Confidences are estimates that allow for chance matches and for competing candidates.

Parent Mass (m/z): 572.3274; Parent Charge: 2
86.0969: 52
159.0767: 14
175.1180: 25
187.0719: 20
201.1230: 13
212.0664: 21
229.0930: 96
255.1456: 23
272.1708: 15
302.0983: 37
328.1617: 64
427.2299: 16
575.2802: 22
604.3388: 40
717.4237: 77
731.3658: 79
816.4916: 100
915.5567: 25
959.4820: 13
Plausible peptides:
* NNVVITVTQR [0.99]
Elemental formula: C48H86N16O16; Calculated monoisotopic mass: 1142.6408 Da; Share of listed intensity explained: 70%; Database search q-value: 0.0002; Protein match: CD109 antigen (CD109, Q6YHK3); Position in protein: 387-396; Protein's organism: Homo sapiens; Neutral mass: 1142.640 Da; Residues whose order the peaks leave open: T6-Q9
Labelled peaks: y1 (175.1180); y5 (604.3388); y6 (717.4237); y7 (816.4916); y8 (915.5567); b2 (229.0930); b3 (328.1617); b4 (427.2299); b2-NH3 (212.0664); internal TV (201.1230); L/I immonium (86.0969)
Likely interfering peptide: DADIGVAEAER [z=2] - b2 (187.0719); b3 (302.0983); y5 (575.2802); y7 (731.3658); y9 (959.4820)

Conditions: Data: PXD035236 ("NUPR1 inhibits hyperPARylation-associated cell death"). The specimen is from Homo sapiens. Experimental condition: strain: MiaPaCa-2; material: cell lysate immunoprecipitate; treatment: control (complete DMEM); time: 24 h; extract: anti-GFP immunoprecipitation (GFP-Trap). The digestion used trypsin. Spectra were recorded on Q Exactive Plus using HCD fragmentation.